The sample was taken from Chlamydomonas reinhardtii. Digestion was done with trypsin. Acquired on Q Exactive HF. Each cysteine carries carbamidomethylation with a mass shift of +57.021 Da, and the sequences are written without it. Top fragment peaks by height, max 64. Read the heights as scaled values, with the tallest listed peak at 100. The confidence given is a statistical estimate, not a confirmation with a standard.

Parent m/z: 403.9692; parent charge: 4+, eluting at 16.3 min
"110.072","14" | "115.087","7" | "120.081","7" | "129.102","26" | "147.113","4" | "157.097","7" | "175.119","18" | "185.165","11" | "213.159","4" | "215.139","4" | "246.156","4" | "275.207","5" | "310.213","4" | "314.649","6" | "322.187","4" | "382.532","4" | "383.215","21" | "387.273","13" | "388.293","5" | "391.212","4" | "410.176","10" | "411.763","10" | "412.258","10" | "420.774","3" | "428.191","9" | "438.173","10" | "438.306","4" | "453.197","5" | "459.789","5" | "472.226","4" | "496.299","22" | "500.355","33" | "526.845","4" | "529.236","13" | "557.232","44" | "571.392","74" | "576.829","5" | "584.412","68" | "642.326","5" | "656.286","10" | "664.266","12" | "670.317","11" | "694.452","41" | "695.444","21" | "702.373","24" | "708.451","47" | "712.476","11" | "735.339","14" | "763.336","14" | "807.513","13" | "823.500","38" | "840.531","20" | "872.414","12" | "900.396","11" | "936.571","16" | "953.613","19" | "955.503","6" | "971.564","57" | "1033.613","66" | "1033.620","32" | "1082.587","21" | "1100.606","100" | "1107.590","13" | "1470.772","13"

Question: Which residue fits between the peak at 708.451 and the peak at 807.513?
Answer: The difference is 99.062, which corresponds to valine (V), residue mass 99.068.

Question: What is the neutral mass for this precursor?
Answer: 1611.848 Da, where the mass equals 4 times (m/z − 1.00728).

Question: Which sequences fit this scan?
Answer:
1. AAGGADHPEVHALLVR, probability 99%

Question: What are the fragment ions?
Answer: 110.072 -> immonium H; 115.087 -> a2; 175.119 -> y1; 322.187 -> int HAL; 387.273 -> y3; 500.355 -> y4; 571.392 -> y5; 708.451 -> y6; 807.513 -> y7; 1033.613 -> y9; 1470.772 -> y14

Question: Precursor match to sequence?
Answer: -0.3 ppm, based on a calculated m/z of 403.9693.

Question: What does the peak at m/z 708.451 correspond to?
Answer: m/z: 708.451 | Ion: y6 | Description: the last 6 residues (HALLVR), charge 1+

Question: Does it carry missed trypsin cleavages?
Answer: None were missed.

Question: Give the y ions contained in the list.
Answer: y1, y3, y4, y5, y6, y7, y9 and y14.